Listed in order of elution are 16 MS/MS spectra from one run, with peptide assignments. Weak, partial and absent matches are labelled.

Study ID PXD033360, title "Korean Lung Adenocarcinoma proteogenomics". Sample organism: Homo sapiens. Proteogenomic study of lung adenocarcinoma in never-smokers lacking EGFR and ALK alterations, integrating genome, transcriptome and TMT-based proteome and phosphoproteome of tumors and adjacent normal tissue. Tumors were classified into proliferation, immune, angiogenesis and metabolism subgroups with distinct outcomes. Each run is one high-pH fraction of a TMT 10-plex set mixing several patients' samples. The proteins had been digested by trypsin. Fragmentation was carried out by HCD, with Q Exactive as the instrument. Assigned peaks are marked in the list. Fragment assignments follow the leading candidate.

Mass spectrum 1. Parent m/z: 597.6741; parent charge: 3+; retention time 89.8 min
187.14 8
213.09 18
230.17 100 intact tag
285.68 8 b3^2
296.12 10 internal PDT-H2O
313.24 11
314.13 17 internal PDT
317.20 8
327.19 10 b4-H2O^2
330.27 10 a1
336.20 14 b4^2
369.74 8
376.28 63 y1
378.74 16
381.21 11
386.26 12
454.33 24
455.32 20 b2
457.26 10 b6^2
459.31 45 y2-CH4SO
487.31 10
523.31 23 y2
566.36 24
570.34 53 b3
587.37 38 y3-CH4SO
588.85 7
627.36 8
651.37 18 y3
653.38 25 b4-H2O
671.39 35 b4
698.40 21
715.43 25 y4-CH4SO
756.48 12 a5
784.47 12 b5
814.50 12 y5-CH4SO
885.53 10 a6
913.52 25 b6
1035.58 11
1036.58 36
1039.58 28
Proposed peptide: K[+229.1629]PDTIEVQQM[+15.9949]K[+229.1629]
Estimated probability: 0.98
Elemental formula: C72[13C]8H137N17[15N]2O24S | Matched intensity: 70% | Measured neutral mass: 1790.000 Da

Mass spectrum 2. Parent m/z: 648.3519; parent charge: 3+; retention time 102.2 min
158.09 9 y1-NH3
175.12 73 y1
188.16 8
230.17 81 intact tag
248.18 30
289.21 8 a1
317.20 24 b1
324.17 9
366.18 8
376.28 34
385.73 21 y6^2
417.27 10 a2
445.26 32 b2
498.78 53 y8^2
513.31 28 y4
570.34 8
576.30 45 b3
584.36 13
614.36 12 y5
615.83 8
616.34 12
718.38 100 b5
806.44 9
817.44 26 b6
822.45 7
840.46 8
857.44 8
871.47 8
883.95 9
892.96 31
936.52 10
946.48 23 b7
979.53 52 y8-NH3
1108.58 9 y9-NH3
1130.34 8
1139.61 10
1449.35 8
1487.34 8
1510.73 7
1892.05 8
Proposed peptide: [+229.1629]-SQMAAVEPERTPLQR as its M+1 isotope
Estimated probability: 0.99
Elemental formula: C79[13C]4H141N24[15N]O26S | Matched intensity: 69% | Organism: Homo sapiens | Measured neutral mass: 1942.034 Da (M+1 peak)

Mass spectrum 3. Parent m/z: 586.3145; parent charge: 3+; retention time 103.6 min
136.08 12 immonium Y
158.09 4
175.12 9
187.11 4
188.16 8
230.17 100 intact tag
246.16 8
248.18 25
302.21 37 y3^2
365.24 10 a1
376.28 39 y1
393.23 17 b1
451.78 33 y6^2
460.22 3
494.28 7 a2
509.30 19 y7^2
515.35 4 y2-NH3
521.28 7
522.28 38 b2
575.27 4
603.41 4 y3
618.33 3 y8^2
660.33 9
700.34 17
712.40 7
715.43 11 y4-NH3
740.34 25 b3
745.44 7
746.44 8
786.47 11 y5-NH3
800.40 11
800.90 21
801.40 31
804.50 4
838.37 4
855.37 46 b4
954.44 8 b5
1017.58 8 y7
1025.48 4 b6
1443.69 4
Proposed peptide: [+229.1629]-YEW[+31.9898]DVAEARK[+229.1629]
Estimated probability: 0.90
Elemental formula: C73[13C]8H123N17[15N]2O24 | Matched intensity: 69% | Organism: Homo sapiens | Measured neutral mass: 1755.922 Da

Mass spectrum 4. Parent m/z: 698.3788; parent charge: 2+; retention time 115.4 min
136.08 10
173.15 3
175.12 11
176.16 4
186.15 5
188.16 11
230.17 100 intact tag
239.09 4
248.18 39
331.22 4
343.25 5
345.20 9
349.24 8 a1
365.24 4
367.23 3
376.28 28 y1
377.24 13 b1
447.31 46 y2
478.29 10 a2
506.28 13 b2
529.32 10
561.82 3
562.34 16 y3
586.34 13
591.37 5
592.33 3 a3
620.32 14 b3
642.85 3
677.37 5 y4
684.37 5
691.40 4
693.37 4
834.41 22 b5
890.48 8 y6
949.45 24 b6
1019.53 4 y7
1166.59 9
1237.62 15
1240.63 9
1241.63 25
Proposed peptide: [+229.1629]-FENVDDAK[+229.1629]
Estimated probability: 0.99
Elemental formula: C56[13C]8H100N12[15N]2O20 | Matched intensity: 59% | Organism: Homo sapiens | Measured neutral mass: 1394.743 Da

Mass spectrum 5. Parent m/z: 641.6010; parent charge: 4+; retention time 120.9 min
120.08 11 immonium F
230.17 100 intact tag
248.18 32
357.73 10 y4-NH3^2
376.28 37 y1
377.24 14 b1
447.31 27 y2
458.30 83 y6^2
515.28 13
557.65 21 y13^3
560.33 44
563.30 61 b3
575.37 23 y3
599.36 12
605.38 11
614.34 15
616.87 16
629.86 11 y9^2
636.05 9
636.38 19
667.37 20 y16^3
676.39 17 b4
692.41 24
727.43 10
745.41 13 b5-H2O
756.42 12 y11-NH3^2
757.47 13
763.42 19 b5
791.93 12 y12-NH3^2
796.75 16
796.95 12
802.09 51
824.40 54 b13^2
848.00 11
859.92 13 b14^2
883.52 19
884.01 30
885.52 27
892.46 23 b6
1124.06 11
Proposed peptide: [+229.1629]-FADLSEAANRNNDALRQAK[+229.1629] as its M+1 isotope
Estimated probability: 0.99
Elemental formula: C103[13C]8H182N32[15N]2O35 | Matched intensity: 60% | Organism: Homo sapiens | Measured neutral mass: 2562.375 Da (M+1 peak)

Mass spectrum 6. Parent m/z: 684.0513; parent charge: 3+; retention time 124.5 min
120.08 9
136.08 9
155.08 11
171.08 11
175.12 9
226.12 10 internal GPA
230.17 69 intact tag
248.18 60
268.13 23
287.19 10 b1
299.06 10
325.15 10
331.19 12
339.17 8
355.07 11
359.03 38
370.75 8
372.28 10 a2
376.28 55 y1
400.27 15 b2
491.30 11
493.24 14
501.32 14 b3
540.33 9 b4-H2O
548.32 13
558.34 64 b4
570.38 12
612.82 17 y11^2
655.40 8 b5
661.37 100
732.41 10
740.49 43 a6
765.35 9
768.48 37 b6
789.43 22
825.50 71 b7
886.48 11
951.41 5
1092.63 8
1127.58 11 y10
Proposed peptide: [+229.1629]-GLTGPIGPPGPAGAN[+0.9840]GEK[+229.1629] as its M+1 isotope
Estimated probability: 0.85
Other possibilities: something else 0.15
Elemental formula: C85[13C]8H151N21[15N]2O28 | Matched intensity: 50% | Organism: Homo sapiens | Measured neutral mass: 2049.132 Da (M+1 peak)

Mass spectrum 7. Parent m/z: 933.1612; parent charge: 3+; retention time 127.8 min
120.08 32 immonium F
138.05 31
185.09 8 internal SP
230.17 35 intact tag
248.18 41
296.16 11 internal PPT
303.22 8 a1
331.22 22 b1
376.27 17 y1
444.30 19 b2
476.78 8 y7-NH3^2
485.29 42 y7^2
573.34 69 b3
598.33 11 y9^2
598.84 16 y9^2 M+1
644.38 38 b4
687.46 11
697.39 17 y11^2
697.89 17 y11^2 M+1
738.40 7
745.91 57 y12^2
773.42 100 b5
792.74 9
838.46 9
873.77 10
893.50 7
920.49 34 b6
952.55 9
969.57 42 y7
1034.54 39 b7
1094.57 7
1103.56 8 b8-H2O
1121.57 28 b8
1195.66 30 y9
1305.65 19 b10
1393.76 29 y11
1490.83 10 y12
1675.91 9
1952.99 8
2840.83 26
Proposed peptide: [+229.1629]-TLEAEFNSPSPPTPEPGEGPRK[+229.1629] as its M+2 isotope
Estimated probability: 0.99
Elemental formula: C118[13C]8H197N29[15N]2O40 | Matched intensity: 81% | Organism: Homo sapiens | Measured neutral mass: 2796.462 Da (M+2 peak)

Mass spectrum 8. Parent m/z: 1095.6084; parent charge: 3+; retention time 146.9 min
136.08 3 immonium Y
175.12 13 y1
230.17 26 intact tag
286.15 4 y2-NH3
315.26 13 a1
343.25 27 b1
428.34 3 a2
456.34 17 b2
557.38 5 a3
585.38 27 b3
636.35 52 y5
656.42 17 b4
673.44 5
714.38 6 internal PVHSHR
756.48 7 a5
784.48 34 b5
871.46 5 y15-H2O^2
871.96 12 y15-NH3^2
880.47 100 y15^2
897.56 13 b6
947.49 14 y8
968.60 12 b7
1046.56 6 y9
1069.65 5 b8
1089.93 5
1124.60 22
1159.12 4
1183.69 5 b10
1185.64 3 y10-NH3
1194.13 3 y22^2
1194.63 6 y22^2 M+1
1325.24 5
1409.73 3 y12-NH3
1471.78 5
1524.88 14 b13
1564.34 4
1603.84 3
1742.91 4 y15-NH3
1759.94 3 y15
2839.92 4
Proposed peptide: [+229.1629]-LLEAQIATGGIIDPVHSHRVPVDVAYQR as its M+1 isotope
Estimated probability: 0.99
Elemental formula: C144[13C]4H240N41[15N]O42 | Matched intensity: 89% | Organism: Homo sapiens | Measured neutral mass: 3283.803 Da (M+1 peak)

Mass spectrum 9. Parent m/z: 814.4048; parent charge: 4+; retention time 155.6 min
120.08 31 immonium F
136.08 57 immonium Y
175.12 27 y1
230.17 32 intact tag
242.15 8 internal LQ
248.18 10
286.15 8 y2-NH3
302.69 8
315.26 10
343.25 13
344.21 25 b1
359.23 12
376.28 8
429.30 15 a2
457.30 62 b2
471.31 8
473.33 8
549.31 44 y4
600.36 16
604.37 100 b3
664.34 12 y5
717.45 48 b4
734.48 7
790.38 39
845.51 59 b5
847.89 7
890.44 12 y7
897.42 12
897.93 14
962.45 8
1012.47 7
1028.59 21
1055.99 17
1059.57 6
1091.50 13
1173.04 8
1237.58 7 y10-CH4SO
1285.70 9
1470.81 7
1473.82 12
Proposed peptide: [+229.1629]-NIFLQYASTEVDGERYM[+15.9949]TPEDFVQR as its M+1 isotope
Estimated probability: 0.90
Elemental formula: C141[13C]4H218N35[15N]O47S | Matched intensity: 66% | Organism: Homo sapiens | Measured neutral mass: 3253.590 Da (M+1 peak)

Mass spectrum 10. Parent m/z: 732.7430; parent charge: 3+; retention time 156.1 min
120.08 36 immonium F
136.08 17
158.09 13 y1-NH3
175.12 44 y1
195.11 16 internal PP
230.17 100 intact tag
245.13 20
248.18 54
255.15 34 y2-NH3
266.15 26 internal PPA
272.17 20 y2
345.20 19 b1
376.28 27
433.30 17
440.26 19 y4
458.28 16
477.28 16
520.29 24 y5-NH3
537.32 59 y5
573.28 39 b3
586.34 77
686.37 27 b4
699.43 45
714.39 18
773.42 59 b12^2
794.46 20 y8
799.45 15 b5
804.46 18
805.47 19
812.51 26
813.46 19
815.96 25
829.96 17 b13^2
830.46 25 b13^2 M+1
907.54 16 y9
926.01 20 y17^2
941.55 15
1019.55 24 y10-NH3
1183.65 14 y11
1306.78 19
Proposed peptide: [+229.1629]-DNNLLGRFELSGIPPAPR as its M+1 isotope
Estimated probability: 0.99
Elemental formula: C95[13C]4H160N27[15N]O28 | Matched intensity: 60% | Measured neutral mass: 2195.207 Da (M+1 peak)

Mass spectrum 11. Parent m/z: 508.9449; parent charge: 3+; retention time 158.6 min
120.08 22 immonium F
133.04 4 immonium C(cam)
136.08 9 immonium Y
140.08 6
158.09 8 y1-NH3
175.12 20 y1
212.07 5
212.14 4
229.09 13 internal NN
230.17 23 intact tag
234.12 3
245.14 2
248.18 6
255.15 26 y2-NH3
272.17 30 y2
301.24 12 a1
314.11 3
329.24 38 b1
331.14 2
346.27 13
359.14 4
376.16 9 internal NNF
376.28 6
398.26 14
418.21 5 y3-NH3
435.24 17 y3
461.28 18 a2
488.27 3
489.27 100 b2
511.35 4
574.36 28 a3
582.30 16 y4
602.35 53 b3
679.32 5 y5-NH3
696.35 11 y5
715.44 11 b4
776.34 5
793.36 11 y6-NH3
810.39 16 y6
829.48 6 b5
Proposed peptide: [+229.1629]-VC[+57.0215]LLNNFYPR
Estimated probability: 0.99
Elemental formula: C67[13C]4H110N17[15N]O17S | Matched intensity: 86% | Measured neutral mass: 1523.813 Da

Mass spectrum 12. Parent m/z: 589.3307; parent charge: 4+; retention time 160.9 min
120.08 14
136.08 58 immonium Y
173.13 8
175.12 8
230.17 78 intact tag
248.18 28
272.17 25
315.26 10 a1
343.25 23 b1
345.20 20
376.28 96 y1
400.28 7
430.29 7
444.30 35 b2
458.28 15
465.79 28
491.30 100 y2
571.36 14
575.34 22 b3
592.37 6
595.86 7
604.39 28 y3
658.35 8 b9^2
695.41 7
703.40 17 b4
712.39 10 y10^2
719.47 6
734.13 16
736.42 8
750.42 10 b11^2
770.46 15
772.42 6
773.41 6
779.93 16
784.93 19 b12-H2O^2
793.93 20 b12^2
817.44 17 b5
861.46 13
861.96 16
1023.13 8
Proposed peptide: [+229.1629]-LTMQNLNDRLASYLDK[+229.1629] as its M+1 isotope
Estimated probability: 0.80
Other possibilities: [+229.1629]-ITMQNLNDRLASYLDK[+229.1629] as its M+1 isotope 0.15
The sequence fits with Ile and with Leu.
Measured neutral mass: 2353.294 Da (M+1 peak)

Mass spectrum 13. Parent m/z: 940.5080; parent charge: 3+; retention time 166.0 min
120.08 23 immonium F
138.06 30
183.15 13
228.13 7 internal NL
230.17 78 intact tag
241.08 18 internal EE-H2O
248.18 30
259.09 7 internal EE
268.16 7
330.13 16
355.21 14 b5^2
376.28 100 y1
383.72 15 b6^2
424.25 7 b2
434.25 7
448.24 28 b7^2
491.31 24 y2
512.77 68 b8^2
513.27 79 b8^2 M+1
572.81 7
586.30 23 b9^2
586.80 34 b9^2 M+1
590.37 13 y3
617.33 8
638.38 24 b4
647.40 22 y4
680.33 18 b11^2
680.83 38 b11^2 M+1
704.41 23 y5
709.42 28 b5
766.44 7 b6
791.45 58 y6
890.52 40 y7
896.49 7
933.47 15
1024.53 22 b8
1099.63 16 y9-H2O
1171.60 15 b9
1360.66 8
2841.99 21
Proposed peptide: [+229.1629]-GHTLAGEEFMGLGLGNLVSGGVDK[+229.1629] as its M+3 isotope
Estimated probability: 0.98
Elemental formula: C118[13C]8H204N30[15N]2O38S | Matched intensity: 84% | Organism: Homo sapiens | Measured neutral mass: 2818.502 Da (M+3 peak)

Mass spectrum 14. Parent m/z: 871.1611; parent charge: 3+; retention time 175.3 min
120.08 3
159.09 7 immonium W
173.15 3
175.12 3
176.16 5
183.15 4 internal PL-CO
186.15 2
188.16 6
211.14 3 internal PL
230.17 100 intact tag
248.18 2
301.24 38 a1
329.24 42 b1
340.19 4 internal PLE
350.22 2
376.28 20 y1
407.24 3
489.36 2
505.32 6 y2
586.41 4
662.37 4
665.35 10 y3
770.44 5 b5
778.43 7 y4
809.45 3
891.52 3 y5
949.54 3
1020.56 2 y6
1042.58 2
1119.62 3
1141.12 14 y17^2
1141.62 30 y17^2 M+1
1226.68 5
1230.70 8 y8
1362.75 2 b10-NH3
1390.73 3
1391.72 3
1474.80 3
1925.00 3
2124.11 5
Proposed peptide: [+229.1629]-VPTWGPLRGWPLELLC[+57.0215]EK[+229.1629] as its M+2 isotope
Estimated probability: 0.99
Elemental formula: C117[13C]8H195N27[15N]2O29S | Matched intensity: 81% | Organism: Homo sapiens | Measured neutral mass: 2610.461 Da (M+2 peak)

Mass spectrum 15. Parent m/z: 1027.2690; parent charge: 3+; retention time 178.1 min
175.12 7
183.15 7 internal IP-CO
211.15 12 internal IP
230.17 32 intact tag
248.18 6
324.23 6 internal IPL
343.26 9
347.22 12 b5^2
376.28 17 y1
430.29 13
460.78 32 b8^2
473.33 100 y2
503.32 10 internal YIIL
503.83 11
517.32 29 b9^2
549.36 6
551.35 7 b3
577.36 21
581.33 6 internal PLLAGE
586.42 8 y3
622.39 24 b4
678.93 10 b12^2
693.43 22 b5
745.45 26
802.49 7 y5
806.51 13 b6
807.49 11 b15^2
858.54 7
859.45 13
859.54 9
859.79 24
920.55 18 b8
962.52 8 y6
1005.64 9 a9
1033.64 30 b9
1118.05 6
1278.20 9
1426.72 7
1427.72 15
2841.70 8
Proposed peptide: [+229.1629]-ALHAAIGGIPLLAGEYIILC[+57.0215]SEIPK[+229.1629] as its M+2 isotope
Estimated probability: 0.98
Elemental formula: C137[13C]8H239N31[15N]2O37S | Matched intensity: 69% | Organism: Homo sapiens | Measured neutral mass: 3078.785 Da (M+2 peak)

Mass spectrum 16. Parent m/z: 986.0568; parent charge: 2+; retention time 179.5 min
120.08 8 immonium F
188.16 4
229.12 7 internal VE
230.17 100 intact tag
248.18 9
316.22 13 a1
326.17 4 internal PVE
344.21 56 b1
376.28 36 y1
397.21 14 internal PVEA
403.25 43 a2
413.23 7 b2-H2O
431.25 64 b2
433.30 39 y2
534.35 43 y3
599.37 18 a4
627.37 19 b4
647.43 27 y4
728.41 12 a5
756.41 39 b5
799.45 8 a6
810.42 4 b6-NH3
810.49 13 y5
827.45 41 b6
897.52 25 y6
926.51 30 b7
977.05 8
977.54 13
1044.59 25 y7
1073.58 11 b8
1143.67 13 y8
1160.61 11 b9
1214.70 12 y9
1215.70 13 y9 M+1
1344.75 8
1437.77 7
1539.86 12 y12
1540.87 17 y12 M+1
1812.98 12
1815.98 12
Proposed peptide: [+229.1629]-NSPVEAVFSYLTGK[+229.1629] as its M+1 isotope
Estimated probability: 0.99
Elemental formula: C85[13C]8H146N18[15N]2O26 | Matched intensity: 91% | Organism: Homo sapiens | Measured neutral mass: 1970.099 Da (M+1 peak)